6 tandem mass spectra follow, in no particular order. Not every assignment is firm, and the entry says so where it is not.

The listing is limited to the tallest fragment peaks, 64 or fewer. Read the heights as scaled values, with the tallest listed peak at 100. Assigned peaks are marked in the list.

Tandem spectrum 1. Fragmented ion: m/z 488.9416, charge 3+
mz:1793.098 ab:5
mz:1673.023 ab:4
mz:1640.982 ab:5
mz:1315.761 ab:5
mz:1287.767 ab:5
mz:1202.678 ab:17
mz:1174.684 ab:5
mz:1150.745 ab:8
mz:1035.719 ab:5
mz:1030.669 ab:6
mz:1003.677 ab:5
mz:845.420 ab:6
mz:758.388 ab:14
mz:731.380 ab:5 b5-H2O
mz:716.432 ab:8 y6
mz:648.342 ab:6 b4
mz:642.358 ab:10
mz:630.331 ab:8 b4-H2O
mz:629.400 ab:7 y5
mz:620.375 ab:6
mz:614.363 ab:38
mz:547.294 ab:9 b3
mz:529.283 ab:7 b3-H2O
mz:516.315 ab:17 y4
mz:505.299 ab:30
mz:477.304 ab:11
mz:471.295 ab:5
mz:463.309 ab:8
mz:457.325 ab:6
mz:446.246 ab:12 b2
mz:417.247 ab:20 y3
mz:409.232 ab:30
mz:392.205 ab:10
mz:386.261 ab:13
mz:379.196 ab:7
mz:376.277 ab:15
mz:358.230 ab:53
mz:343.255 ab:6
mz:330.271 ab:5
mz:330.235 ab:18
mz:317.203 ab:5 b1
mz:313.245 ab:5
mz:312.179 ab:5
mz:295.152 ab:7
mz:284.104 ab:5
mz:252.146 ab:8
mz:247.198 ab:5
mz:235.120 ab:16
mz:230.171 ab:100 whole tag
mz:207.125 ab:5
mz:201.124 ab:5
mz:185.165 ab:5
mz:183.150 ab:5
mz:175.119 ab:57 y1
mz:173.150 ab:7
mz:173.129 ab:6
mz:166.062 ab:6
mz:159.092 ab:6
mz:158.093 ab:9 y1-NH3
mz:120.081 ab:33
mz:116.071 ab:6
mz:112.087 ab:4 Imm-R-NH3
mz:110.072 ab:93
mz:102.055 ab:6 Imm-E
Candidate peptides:
  (+229.16)-SETTTSLVLER [0.99]
Species: Homo sapiens; Precursor neutral mass: 1463.803 Da

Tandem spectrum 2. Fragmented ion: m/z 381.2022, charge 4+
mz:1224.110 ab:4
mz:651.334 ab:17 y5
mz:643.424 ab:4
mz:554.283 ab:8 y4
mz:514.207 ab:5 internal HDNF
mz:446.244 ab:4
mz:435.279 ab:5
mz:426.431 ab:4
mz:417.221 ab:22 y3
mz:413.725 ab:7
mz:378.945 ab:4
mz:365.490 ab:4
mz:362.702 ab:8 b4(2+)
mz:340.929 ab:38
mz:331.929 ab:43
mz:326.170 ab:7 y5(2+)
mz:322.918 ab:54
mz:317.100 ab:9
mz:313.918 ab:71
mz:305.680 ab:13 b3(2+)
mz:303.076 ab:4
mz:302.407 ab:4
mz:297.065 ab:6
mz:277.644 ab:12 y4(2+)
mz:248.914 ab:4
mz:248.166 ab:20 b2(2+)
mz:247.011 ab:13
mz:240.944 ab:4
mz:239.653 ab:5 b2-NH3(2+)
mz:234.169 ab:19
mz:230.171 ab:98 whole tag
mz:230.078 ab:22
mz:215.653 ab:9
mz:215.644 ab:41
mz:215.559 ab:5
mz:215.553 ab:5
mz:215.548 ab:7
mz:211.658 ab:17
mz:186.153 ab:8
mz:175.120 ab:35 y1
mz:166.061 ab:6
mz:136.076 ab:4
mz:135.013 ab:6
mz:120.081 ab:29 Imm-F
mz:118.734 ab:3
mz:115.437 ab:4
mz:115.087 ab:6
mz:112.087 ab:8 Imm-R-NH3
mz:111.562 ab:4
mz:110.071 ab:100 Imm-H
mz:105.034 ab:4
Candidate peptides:
  K(+229.16)HDNFPHNQR [0.55]
  (+229.16)-KHDNFPHNQR [0.35]
These differ only in where the modification sits.
Species: Homo sapiens; Precursor neutral mass: 1520.780 Da

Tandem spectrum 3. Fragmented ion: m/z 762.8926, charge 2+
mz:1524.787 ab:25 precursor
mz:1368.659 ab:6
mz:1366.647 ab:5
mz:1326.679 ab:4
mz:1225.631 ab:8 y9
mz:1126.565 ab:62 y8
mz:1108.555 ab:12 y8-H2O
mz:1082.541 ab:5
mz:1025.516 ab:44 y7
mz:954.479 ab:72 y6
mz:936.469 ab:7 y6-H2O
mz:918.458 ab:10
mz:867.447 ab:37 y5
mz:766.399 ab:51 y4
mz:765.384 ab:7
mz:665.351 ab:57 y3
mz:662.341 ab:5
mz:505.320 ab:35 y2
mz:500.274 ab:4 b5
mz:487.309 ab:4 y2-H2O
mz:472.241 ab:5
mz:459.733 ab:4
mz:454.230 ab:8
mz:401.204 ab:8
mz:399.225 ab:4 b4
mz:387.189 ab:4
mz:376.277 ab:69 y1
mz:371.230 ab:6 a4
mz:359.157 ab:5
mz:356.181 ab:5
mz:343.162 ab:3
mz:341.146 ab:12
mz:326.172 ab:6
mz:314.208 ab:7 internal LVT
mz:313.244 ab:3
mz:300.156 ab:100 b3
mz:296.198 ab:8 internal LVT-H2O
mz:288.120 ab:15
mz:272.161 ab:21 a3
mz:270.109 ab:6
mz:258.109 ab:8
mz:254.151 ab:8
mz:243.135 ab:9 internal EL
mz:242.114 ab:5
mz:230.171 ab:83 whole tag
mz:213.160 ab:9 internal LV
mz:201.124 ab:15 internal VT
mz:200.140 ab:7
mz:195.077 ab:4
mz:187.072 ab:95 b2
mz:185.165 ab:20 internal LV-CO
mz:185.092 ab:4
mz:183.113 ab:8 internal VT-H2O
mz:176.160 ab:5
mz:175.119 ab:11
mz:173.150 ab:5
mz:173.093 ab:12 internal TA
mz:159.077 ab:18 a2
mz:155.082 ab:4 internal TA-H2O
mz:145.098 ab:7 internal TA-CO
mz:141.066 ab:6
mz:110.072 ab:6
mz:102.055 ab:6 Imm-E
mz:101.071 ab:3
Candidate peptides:
  GELVTASTTC(+57.02)EK(+229.16) [0.99]
Species: Homo sapiens; Precursor neutral mass: 1523.771 Da

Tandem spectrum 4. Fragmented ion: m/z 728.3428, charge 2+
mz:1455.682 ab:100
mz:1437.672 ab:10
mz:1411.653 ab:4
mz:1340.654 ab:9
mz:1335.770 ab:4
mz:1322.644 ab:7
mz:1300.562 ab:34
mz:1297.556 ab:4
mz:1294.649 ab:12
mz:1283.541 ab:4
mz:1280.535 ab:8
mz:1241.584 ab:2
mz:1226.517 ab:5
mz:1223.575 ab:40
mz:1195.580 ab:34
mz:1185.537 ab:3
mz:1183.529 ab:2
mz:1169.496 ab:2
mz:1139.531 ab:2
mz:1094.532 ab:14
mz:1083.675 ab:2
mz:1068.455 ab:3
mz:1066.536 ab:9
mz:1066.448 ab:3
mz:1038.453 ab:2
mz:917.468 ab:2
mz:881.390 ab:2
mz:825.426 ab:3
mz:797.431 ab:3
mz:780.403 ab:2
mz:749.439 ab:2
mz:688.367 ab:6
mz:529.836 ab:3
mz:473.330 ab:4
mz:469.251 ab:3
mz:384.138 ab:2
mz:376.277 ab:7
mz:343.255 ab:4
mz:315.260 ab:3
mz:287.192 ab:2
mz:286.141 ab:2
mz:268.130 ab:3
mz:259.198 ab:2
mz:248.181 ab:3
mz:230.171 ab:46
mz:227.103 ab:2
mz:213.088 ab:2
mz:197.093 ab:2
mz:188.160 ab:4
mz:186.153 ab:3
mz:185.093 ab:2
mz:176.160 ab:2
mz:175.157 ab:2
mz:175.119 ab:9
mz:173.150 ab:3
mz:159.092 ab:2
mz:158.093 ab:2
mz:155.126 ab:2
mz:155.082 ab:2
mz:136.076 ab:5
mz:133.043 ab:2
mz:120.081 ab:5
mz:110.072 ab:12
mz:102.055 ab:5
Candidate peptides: no peptide assigned
Precursor neutral mass: 1454.671 Da

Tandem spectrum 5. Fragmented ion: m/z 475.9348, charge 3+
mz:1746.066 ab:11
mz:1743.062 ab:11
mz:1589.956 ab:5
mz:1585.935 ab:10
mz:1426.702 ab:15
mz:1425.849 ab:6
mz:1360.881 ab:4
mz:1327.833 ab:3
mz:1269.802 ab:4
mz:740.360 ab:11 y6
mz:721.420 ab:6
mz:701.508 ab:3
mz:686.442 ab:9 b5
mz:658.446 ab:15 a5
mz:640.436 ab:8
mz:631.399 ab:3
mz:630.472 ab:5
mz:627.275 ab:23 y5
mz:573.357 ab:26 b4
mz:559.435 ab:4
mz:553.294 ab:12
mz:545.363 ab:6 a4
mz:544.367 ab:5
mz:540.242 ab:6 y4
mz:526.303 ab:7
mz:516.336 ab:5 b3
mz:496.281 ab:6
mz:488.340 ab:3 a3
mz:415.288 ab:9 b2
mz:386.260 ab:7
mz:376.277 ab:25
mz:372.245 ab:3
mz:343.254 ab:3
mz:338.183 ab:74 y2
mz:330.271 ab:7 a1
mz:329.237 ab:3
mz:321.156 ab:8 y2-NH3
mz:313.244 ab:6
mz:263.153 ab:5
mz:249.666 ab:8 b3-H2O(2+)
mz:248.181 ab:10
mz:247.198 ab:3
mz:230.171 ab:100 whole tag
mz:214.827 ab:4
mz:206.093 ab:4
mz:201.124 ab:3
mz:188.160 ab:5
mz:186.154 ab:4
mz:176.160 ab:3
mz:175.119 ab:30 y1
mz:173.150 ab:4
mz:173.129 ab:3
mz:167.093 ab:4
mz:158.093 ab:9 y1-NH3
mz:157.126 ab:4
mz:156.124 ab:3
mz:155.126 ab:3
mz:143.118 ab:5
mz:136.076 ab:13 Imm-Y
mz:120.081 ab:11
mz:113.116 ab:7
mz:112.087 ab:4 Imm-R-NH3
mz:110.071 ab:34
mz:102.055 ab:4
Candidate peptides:
  K(+229.16)GTGLLSSDYR [0.90]
  (+229.16)-KGTGLLSSDYR [0.10]
These differ only in where the modification sits.
Species: Homo sapiens; Precursor neutral mass: 1424.783 Da

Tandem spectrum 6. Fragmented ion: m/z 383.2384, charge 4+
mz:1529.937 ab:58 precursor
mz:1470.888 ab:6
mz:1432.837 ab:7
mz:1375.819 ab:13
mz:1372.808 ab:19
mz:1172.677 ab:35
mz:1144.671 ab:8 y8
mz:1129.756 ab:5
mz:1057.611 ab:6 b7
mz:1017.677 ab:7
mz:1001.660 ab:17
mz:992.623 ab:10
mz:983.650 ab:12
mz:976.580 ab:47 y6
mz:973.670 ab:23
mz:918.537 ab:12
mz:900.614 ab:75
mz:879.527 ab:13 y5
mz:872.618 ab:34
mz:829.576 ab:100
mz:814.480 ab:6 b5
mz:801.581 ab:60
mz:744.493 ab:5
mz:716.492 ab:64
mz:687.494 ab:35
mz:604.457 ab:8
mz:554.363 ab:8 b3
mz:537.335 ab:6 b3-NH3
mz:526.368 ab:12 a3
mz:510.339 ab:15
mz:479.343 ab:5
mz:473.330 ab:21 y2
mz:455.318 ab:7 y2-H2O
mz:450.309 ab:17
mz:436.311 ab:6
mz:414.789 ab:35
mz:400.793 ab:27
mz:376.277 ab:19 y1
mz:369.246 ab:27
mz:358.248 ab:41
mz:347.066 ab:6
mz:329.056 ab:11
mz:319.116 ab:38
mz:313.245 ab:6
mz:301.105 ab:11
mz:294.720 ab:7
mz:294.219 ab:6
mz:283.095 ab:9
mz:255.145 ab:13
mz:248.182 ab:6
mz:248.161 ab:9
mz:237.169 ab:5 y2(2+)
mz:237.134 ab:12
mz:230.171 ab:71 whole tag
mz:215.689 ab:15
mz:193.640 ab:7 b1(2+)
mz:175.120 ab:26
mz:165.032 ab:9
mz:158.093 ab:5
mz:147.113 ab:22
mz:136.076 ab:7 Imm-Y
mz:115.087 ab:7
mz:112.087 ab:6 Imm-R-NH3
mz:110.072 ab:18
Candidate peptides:
  (+229.16)-RPAPYSRPK(+229.16) [0.90]
Species: Homo sapiens; Precursor neutral mass: 1528.924 Da

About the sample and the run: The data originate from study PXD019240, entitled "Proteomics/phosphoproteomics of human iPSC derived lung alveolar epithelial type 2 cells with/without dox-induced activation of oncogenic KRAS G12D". Species of origin: Homo sapiens. The enzyme used for digestion was trypsin. The spectra were recorded on Q Exactive HF-X. The peak lists were processed by MaxQuant, which moves fragments of known charge to their 1+ m/z.